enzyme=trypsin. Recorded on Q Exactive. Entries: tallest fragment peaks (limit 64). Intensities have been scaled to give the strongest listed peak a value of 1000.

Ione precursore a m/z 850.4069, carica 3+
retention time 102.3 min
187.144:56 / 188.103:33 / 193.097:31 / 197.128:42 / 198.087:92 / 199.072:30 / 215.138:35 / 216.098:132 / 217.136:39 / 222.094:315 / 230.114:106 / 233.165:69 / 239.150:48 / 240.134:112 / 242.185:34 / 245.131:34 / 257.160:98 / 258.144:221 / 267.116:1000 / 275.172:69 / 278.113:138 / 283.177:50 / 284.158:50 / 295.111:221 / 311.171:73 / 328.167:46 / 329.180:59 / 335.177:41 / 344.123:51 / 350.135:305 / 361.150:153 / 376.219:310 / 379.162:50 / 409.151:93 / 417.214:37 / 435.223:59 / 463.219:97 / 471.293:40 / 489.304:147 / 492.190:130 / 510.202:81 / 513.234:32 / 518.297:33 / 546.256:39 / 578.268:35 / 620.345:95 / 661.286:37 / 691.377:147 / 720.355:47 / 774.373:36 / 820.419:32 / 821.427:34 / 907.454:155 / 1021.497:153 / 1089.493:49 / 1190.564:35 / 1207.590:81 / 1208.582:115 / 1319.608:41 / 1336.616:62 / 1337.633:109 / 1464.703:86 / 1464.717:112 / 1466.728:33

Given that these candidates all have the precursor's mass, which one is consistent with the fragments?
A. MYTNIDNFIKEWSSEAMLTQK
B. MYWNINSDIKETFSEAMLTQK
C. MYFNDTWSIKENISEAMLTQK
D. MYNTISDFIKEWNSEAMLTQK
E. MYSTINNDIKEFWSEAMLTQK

D, namely MYNTISDFIKEWNSEAMLTQK. b and y ions that find a matching peak: 9 for A, 8 for B, 8 for C, 14 for D and 8 for E.

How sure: 0.99
Peak annotations:
187.144,TI-CO internal
188.103,NT-CO internal
197.128,TI-H2O internal
198.087,NT-H2O internal
215.138,TI internal
216.098,NT internal
217.136,ML-CO internal
230.114,TQ internal
242.185,IK internal
245.131,ML internal
257.160,y2-H2O
258.144,y2-NH3
267.116,a2
275.172,y2
278.113,YN internal
295.111,b2
311.171,NTI-H2O internal
329.180,NTI internal
350.135,SDF internal
361.150,YNT-H2O internal
376.219,y3
379.162,YNT internal
409.151,b3
417.214,AMLT internal
463.219,ISDF internal
471.293,y4-H2O
489.304,y4
492.190,b4-H2O
510.202,b4
518.297,FIKE internal
620.345,y5
691.377,y6
820.419,y7
821.427,y7 isotope
907.454,y8
1021.497,y9
1190.564,y10-NH3
1207.590,y10
1319.608,y11-NH3
1336.616,y11
1464.717,y12